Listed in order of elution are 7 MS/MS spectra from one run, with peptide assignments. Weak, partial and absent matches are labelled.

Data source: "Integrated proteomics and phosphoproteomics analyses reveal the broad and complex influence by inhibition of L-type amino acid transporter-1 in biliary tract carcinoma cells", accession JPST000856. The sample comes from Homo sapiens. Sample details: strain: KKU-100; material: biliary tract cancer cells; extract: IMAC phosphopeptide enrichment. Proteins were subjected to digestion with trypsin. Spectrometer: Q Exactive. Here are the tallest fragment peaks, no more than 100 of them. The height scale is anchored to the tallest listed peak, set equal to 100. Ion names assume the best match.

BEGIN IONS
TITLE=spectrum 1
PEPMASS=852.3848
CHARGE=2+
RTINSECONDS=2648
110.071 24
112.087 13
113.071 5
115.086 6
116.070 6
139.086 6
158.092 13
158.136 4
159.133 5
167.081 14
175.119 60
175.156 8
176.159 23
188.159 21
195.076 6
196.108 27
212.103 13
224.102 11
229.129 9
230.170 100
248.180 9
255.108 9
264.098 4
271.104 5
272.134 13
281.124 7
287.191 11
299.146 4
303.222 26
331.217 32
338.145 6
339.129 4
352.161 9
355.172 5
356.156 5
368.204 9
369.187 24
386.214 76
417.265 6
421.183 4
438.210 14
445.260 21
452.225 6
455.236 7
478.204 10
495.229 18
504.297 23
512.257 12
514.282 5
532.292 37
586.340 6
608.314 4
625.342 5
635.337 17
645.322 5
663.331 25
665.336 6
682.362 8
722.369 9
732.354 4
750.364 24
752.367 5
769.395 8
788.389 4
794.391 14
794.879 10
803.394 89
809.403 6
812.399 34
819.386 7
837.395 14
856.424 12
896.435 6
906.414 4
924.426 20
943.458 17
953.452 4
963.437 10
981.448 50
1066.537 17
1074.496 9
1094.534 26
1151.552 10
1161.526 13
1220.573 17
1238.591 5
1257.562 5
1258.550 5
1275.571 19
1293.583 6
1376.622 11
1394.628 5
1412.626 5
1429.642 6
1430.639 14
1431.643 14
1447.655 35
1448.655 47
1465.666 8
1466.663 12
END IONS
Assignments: 112.087 -> imm. R-NH3, 158.092 -> y1-NH3, 175.119 -> y1, 212.103 -> internal PN, 230.170 -> cleaved tag, 272.134 -> y2-NH3, 303.222 -> a1, 331.217 -> b1, 368.204 -> y3-H2O, 369.187 -> y3-NH3, 386.214 -> y3, 417.265 -> a2, 445.260 -> b2, 455.236 -> y4-H3PO4, 504.297 -> a3, 512.257 -> y5-H3PO4, 514.282 -> b3-H2O, 532.292 -> b3, 625.342 -> y6-H3PO4, 635.337 -> a4, 645.322 -> b4-H2O, 663.331 -> b4, 682.362 -> y7-H3PO4, 722.369 -> a5, 732.354 -> b5-H2O, 750.364 -> b5, 769.395 -> y8-H3PO4, 803.394 -> precursor-H3PO4^2, 809.403 -> a6, 819.386 -> b6-H2O, 837.395 -> b6, 856.424 -> y9-H3PO4, 896.435 -> a7, 906.414 -> b7-H2O, 924.426 -> b7, 943.458 -> y10-H3PO4, 953.452 -> a8, 963.437 -> b8-H2O, 981.448 -> b8, 1066.537 -> a9, 1074.496 -> y11-H3PO4, 1094.534 -> b9, 1151.552 -> b10, 1161.526 -> y12-H3PO4, 1220.573 -> b11-H3PO4, 1275.571 -> y13-H3PO4
Proposed peptide: (tmt)-TNSMSSSGLGS(ph)PNR (prob. 99%)
Theoretical neutral mass: 1702.7549 Da
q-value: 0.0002
Source protein: CCR4-NOT transcription complex subunit 2 (CNOT2, Q9NZN8)
Organism: Homo sapiens
Measured neutral mass: 1702.755 Da

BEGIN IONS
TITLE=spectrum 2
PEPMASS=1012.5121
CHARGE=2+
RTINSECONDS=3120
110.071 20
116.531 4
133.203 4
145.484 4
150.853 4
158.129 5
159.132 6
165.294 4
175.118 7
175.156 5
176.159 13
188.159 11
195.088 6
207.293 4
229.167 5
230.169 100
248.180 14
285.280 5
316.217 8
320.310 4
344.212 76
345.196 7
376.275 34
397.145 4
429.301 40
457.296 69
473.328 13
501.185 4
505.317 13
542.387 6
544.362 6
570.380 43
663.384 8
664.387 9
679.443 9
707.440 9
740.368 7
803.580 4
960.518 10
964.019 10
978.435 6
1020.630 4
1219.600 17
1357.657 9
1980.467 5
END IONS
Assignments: 110.071 -> imm. H, 195.088 -> internal HG, 230.169 -> cleaved tag, 316.217 -> a1, 344.212 -> b1, 376.275 -> y1, 397.145 -> internal HGSD, 429.301 -> a2, 457.296 -> b2, 505.317 -> y2, 542.387 -> a3, 570.380 -> b3, 663.384 -> y4, 679.443 -> a4, 707.440 -> b4, 960.518 -> y7-H3PO4, 1219.600 -> y10-H3PO4
Proposed peptide: (tmt)-NIIHGSDS(ph)VESAEK(tmt) (prob. 85%); or (tmt)-NIIHGS(ph)DSVESAEK(tmt) (prob. 10%)
The peaks do not settle the modification site.
Theoretical neutral mass: 2023.0029 Da
Source protein: Nucleoside diphosphate kinase A (NME1, P15531)
Organism: Homo sapiens
Measured neutral mass: 2023.010 Da

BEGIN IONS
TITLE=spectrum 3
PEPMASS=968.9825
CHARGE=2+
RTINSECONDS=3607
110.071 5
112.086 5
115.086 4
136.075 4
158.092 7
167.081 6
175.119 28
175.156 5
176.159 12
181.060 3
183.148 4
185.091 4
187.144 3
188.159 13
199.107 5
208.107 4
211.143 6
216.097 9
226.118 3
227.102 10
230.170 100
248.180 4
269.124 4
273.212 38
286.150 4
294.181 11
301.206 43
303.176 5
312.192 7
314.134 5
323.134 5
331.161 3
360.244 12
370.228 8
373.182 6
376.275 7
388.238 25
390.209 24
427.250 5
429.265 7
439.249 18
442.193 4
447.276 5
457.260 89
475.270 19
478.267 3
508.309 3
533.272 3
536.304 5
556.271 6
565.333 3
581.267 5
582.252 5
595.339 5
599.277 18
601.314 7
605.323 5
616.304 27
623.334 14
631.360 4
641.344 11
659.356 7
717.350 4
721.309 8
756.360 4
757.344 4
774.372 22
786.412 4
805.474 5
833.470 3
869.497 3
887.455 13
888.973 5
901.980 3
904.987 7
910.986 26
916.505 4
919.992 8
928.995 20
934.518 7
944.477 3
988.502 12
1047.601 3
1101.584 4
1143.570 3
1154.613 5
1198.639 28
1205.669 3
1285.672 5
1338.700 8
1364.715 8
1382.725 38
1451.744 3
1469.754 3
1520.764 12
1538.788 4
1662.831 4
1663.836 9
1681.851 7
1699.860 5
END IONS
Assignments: 112.086 -> imm. R-NH3, 158.092 -> y1-NH3, 167.081 -> internal PS-H2O, 175.119 -> y1, 183.148 -> internal PL-CO, 185.091 -> internal PS, 199.107 -> internal TP, 211.143 -> internal PL, 216.097 -> internal SQ, 227.102 -> internal PE, 230.170 -> cleaved tag, 273.212 -> a1, 286.150 -> y2-NH3, 294.181 -> internal PLT-H2O, 301.206 -> b1, 303.176 -> y2, 312.192 -> internal PLT, 314.134 -> internal PES, 360.244 -> a2, 370.228 -> b2-H2O, 373.182 -> y3-NH3, 388.238 -> b2, 390.209 -> y3, 442.193 -> internal PESQ, 457.260 -> b3-H3PO4, 599.277 -> y5-NH3, 616.304 -> y5, 641.344 -> b5-H3PO4, 717.350 -> y6, 721.309 -> b5-H2O, 756.360 -> y7-H2O, 757.344 -> y7-NH3, 774.372 -> y7, 887.455 -> y8, 919.992 -> precursor-H3PO4^2, 988.502 -> y9, 1101.584 -> y10, 1198.639 -> y11, 1285.672 -> y12, 1364.715 -> y13-H2O, 1382.725 -> y13, 1451.744 -> y14-H3PO4, 1538.788 -> y15-H3PO4
Proposed peptide: (tmt)-ASS(ph)PSPLTIGTPESQR (prob. 98%)
Theoretical neutral mass: 1935.9506 Da
Source protein: mRNA-decapping enzyme 1A (DCP1A, Q9NPI6)
Organism: Homo sapiens
Measured neutral mass: 1935.950 Da

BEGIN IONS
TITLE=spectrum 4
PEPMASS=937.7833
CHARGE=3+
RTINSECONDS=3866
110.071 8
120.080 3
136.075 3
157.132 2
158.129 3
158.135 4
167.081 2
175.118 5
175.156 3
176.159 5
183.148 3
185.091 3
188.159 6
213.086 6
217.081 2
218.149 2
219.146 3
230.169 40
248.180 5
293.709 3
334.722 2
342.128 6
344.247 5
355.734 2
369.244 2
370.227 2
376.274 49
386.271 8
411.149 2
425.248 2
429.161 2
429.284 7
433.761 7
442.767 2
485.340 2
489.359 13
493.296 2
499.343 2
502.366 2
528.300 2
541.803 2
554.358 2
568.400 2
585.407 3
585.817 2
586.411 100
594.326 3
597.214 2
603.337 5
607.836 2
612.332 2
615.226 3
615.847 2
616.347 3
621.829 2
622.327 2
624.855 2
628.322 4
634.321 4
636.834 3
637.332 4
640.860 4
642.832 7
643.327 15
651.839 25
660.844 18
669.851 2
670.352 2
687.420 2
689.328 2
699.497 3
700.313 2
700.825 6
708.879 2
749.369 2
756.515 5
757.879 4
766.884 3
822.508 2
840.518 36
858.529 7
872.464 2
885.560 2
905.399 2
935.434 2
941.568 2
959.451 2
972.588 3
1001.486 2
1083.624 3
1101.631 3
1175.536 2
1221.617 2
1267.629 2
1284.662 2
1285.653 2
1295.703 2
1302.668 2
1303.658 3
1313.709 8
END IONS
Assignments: 120.080 -> imm. F, 185.091 -> internal DP-CO, 213.086 -> internal DP, 217.081 -> internal ES, 230.169 -> cleaved tag, 293.709 -> y3^2, 342.128 -> internal PDE, 355.734 -> b4-H3PO4^2, 376.274 -> y1, 386.271 -> b1, 429.161 -> internal PDES, 442.767 -> b6-H3PO4^2, 485.340 -> b2, 489.359 -> y2, 554.358 -> b3-H3PO4, 568.400 -> y3-H2O, 586.411 -> y3, 615.226 -> internal PDESEG, 634.321 -> b3-H2O, 699.497 -> y4, 700.825 -> b10-H3PO4^2, 756.515 -> y5, 885.560 -> y6, 972.588 -> y7, 1083.624 -> y8-H2O, 1101.631 -> y8, 1295.703 -> y10-H2O, 1313.709 -> y10
Proposed peptide: (tmt)-RVS(ph)RSSFSS(ph)DPDESEGIPLK(tmt) (prob. 55%); or (tmt)-RVS(ph)RSSFS(ph)SDPDESEGIPLK(tmt) (prob. 25%); or (tmt)-RVS(ph)RSSFSSDPDES(ph)EGIPLK(tmt) (prob. 5%)
The peaks do not settle the modification site.
Source protein: Isoform Short of Proliferation marker protein Ki-67 (MKI67, P46013-2)
Organism: Homo sapiens
Measured neutral mass: 2810.328 Da

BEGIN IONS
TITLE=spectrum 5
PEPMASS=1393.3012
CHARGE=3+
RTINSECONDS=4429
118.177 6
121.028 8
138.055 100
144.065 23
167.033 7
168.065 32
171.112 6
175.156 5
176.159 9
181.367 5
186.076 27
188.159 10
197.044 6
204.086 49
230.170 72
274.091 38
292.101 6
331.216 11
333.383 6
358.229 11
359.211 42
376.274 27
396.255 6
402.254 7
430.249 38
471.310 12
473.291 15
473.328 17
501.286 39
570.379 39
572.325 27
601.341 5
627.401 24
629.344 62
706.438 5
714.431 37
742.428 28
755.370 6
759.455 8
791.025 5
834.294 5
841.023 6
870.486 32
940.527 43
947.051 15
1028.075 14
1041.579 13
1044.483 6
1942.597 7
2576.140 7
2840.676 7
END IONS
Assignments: 171.112 -> internal GI, 230.170 -> cleaved tag, 331.216 -> a1, 359.211 -> b1, 376.274 -> y1, 402.254 -> a2, 430.249 -> b2, 473.291 -> a3, 473.328 -> y2, 501.286 -> b3, 570.379 -> y3, 572.325 -> b4, 627.401 -> y4, 629.344 -> b5, 714.431 -> y5, 742.428 -> b6, 870.486 -> b7, 940.527 -> y7, 1041.579 -> y8
Proposed peptide: (tmt)-EAAAGIQWS(ph)EEET(ph)EDEEEEK(tmt)EVTPESGPPK(tmt) (prob. 75%); or (tmt)-EAAAGIQWS(ph)EEETEDEEEEK(tmt)EVT(ph)PESGPPK(tmt) (prob. 10%)
The peaks do not settle the modification site.
Source protein: 28S rRNA (cytosine(4447)-C(5))-methyltransferase (NOP2, P46087)
Organism: Homo sapiens
Measured neutral mass: 4176.882 Da

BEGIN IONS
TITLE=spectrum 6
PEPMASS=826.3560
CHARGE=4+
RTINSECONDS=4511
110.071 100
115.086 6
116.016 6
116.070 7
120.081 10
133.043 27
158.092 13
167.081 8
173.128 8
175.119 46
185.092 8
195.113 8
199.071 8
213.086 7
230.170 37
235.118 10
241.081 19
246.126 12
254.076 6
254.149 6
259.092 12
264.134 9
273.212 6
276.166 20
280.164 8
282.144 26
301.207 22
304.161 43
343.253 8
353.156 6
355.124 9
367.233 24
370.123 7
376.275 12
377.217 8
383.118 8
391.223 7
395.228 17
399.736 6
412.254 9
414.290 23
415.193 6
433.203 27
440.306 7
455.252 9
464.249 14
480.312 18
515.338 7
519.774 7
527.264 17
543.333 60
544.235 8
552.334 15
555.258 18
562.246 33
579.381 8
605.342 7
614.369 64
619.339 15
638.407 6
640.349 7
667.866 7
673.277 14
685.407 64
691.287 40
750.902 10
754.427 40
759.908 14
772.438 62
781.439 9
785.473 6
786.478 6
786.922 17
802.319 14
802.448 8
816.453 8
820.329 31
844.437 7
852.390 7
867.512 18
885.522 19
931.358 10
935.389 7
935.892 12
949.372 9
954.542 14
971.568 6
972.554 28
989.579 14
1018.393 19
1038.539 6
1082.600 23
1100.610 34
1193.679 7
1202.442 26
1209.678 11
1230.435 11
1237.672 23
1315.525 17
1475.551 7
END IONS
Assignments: 110.071 -> imm. H, 133.043 -> imm. C(cam), 158.092 -> y1-NH3, 167.081 -> internal PS-H2O, 175.119 -> y1, 185.092 -> internal PS, 195.113 -> internal PP, 230.170 -> cleaved tag, 235.118 -> internal HP, 241.081 -> internal EE-H2O, 259.092 -> internal EE, 264.134 -> internal PPS-H2O, 273.212 -> a1, 282.144 -> internal PPS, 301.207 -> b1, 304.161 -> y2, 353.156 -> internal SQH, 395.228 -> internal PPSL, 414.290 -> b2, 415.193 -> y3-H2O, 433.203 -> y3, 515.338 -> a3, 543.333 -> b3, 544.235 -> y4-H2O, 555.258 -> internal PPSLC(cam), 562.246 -> y4, 614.369 -> b4, 619.339 -> b10^2, 667.866 -> b11^2, 673.277 -> y5-H2O, 685.407 -> b5, 691.287 -> y5, 750.902 -> b13-H2O^2, 754.427 -> b6-H2O, 759.908 -> b13^2, 772.438 -> b6, 802.319 -> y6-H2O, 816.453 -> b14^2, 820.329 -> y6, 867.512 -> b7-H2O, 885.522 -> b7, 931.358 -> y7-H2O, 949.372 -> y7, 954.542 -> b8-H2O, 972.554 -> b8, 1018.393 -> y8-H3PO4, 1082.600 -> b9-H2O, 1100.610 -> b9, 1209.678 -> a10, 1237.672 -> b10
Proposed peptide: (tmt)-ALEAASLSQHPPSLC(cam)IS(ph)DS(ph)EEEEEER (prob. 95%)
Theoretical neutral mass: 3301.3938 Da
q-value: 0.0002
Source protein: Ribosomal RNA-processing protein 8 (RRP8, O43159)
Organism: Homo sapiens
Measured neutral mass: 3301.395 Da

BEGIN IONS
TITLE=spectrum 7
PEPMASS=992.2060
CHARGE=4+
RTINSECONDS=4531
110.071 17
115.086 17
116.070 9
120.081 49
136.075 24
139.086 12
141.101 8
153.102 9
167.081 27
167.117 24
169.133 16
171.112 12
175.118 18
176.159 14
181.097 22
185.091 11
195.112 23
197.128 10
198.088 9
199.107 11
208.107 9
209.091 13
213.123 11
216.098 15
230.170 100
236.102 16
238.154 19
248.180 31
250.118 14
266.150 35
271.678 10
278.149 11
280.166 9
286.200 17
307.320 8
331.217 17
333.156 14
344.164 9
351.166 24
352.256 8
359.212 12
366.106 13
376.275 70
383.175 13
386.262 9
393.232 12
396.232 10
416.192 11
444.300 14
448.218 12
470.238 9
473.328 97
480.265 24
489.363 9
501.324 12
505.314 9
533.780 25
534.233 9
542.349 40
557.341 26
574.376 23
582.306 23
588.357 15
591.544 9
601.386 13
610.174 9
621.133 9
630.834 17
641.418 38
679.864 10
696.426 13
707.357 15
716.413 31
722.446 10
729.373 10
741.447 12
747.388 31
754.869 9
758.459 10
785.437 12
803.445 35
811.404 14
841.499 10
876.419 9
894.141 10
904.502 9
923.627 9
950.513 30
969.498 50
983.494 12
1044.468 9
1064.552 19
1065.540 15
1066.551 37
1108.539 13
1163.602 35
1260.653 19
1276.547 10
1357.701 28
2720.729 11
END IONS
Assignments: 120.081 -> imm. F, 175.118 -> y1, 230.170 -> cleaved tag, 331.217 -> b1, 444.300 -> b2, 473.328 -> a3, 501.324 -> b3, 533.780 -> y10^2, 557.341 -> y5, 582.306 -> y11^2, 588.357 -> b4, 630.834 -> y12^2, 716.413 -> b5, 785.437 -> b6-H2O, 803.445 -> b6, 950.513 -> b7, 969.498 -> y9, 1064.552 -> b8, 1066.551 -> y10, 1163.602 -> y11, 1260.653 -> y12, 1357.701 -> y13
Proposed peptide: (tmt)-TLGSQSFNTSDSAM(ox)LT(ph)PPSS(ph)PPPPPPPGEEPATLR (prob. 20%); or (tmt)-TLGSQSFNTSDS(ph)AM(ox)LT(ph)PPSSPPPPPPPGEEPATLR (prob. 10%); or (tmt)-TLGSQSFNTS(ph)DSAM(ox)LT(ph)PPSSPPPPPPPGEEPATLR (prob. 10%); or (tmt)-TLGSQSFNTSDS(ph)AM(ox)LTPPSS(ph)PPPPPPPGEEPATLR (prob. 10%)
The peaks do not settle the modification site.
Measured neutral mass: 3964.795 Da